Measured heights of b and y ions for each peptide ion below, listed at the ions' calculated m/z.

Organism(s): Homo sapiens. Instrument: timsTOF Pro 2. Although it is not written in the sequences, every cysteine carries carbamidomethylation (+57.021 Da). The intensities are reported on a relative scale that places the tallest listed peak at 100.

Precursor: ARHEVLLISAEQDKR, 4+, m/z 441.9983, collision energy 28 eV
  [247.627,100] b4^2
  [303.214,77] y2
  [365.204,17] b3
  [494.247,94] b4
  [546.299,52] y4
  [593.315,68] b5
  [706.399,40] b6
  [746.379,24] y6
  [819.484,36] b7
  [833.411,31] y7
  [946.495,48] y8

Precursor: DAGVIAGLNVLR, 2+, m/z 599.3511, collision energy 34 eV
  [187.071,7] b2
  [244.093,16] b3
  [343.161,54] b4
  [387.271,30] y3
  [501.314,16] y4
  [614.398,15] y5
  [671.420,85] y6
  [742.457,54] y7
  [855.541,100] y8
  [1011.631,18] y10

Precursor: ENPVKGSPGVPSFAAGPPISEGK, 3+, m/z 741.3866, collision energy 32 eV
  [244.093,20] b2
  [333.177,8] y3
  [364.203,8] y7^2
  [420.209,48] y4
  [428.232,45] y9^2
  [440.214,21] b4
  [483.256,32] b10^2
  [531.783,38] b11^2
  [533.293,18] y5
  [575.299,22] b12^2
  [580.801,8] y12^2
  [629.327,94] y13^2
  [630.346,27] y6
  [648.833,35] b13^2
  [684.351,27] b14^2
  [712.362,15] b7
  [719.870,28] b15^2
  [727.398,70] y7
  [748.381,8] b16^2
  [784.420,64] y8
  [855.457,58] y9
  [866.437,17] b9
  [926.494,8] y10
  [965.505,100] b10
  [1073.563,30] y11
  [1149.590,53] b12
  [1160.595,39] y12
  [1257.647,11] y13
  [1438.733,8] b15

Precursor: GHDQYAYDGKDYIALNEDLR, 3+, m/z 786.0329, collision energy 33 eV
  [195.088,22] b2
  [288.203,47] y2
  [310.115,73] b3
  [403.230,24] y3
  [438.173,41] b4
  [472.264,62] y8^2
  [532.273,22] y4
  [601.237,52] b5
  [625.757,50] b11^2
  [646.315,77] y5
  [672.274,100] b6
  [675.357,84] y11^2
  [703.867,42] y12^2
  [707.289,76] b12^2
  [759.400,54] y6
  [761.381,86] y13^2
  [763.831,74] b13^2
  [799.350,61] b14^2
  [830.437,66] y7
  [835.337,11] b7
  [842.912,22] y14^2
  [878.431,31] y15^2
  [912.913,76] b16^2
  [943.521,10] y8
  [950.364,54] b8
  [959.963,25] y16^2
  [977.434,59] b17^2
  [1007.385,10] b9
  [1023.992,48] y17^2
  [1034.948,25] b18^2
  [1081.505,48] y18^2
  [1106.584,89] y9
  [1135.480,24] b10
  [1221.611,44] y10
  [1250.507,48] b11
  [1526.655,30] b13

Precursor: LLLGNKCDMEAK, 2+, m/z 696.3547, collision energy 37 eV
  [227.175,59] b2
  [478.233,100] y4
  [593.260,16] y5
  [753.291,13] y6
  [881.386,94] y7
  [1045.517,38] b9
  [1052.450,13] y9
  [1165.534,63] y10
  [1174.559,27] b10
  [1245.597,94] b11

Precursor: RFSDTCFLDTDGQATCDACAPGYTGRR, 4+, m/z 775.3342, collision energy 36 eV
  [384.161,25] b6^2
  [391.209,35] b3
  [403.717,18] y7^2
  [506.236,38] b4
  [514.237,16] b8^2
  [519.251,43] y9^2
  [554.769,26] y10^2
  [607.283,56] b5
  [612.283,56] y11^2
  [622.274,28] b10^2
  [692.298,16] y12^2
  [742.822,18] y13^2
  [767.314,14] b6
  [778.341,30] y14^2
  [806.427,14] y7
  [842.370,15] y15^2
  [870.881,100] y16^2
  [914.383,45] b7
  [928.394,68] y17^2
  [978.918,34] y18^2
  [1027.467,7] b8
  [1036.431,76] y19^2
  [1092.974,30] y20^2
  [1142.494,14] b9
  [1246.523,35] y22^2
  [1358.568,28] b11
  [1543.648,36] b13